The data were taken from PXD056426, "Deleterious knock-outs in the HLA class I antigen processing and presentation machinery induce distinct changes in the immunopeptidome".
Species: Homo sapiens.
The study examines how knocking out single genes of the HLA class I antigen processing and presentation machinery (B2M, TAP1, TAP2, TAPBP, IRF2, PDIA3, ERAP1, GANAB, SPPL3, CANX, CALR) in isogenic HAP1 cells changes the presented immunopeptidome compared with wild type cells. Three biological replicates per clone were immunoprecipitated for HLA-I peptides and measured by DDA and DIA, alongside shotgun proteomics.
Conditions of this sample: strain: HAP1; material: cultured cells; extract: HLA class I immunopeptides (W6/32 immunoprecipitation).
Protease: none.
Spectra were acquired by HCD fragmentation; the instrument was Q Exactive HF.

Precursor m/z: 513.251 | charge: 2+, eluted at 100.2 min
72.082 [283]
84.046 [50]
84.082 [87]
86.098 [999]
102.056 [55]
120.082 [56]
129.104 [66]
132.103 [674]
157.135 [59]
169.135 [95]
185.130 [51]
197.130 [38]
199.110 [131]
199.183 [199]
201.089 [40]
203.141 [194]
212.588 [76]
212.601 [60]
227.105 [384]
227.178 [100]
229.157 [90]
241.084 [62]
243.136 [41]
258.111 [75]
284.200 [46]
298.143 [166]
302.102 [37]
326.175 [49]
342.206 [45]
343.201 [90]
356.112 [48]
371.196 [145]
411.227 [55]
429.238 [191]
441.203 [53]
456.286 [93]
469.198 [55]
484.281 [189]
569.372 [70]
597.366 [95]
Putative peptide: (pyro)-QEDLDNPVL [near certain]
Mods: cyclisation to pyroglutamate on the N-terminus
Monoisotopic mass: 1024.4713 Da
Bonds covered: 4 of 8
Species: Homo sapiens
Neutral mass: 1024.487 Da
Order taken from the database: Q1-E2, D5-V8
Fragment annotation:
- 72.082: immonium V
- 84.046: a1
- 86.098: immonium L/I
- 102.056: immonium E
- 132.103: y1
- 169.135: int. PV-CO
- 197.130: int. PV
- 241.084: b2
- 356.112: b3
- 441.203: a4
- 469.198: b4